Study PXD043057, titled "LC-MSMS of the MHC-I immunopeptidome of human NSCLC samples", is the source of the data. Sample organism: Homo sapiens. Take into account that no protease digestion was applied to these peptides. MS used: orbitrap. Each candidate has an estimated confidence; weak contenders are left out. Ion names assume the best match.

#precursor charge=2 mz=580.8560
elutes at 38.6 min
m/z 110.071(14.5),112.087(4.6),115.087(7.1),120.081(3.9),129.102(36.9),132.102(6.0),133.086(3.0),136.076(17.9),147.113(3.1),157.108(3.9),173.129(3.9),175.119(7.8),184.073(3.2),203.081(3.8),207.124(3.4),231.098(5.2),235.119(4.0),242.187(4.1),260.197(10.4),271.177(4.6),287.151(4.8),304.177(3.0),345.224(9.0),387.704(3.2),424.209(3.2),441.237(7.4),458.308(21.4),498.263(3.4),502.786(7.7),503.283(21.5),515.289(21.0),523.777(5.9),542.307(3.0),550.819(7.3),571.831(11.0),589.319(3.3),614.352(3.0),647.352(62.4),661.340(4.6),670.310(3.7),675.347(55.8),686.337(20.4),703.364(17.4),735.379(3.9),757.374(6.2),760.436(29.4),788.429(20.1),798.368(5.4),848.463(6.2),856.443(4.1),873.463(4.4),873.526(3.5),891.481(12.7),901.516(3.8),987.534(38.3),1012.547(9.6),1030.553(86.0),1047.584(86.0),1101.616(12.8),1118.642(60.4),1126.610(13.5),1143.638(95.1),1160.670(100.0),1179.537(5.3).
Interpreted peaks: {"647.35": "a5", "675.35": "b5", "760.44": "a6", "788.43": "b6", "110.07": "Imm-H", "260.20": "y2", "441.24": "b3", "132.10": "y1", "287.15": "b2-NH3", "112.09": "Imm-R-NH3", "242.19": "y2-H2O", "120.08": "Imm-F", "901.52": "b7", "873.53": "a7", "424.21": "b3-NH3", "304.18": "b2"}
Peptide matches:
#1 FRHPHIIKL (0.90)
PTMs: none; Elemental formula: C56H89N17O10; Theoretical neutral mass: 1159.6978 Da; Mass error: -0.3 ppm; Matched intensity: 22%; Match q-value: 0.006; Neutral mass: 1159.697 Da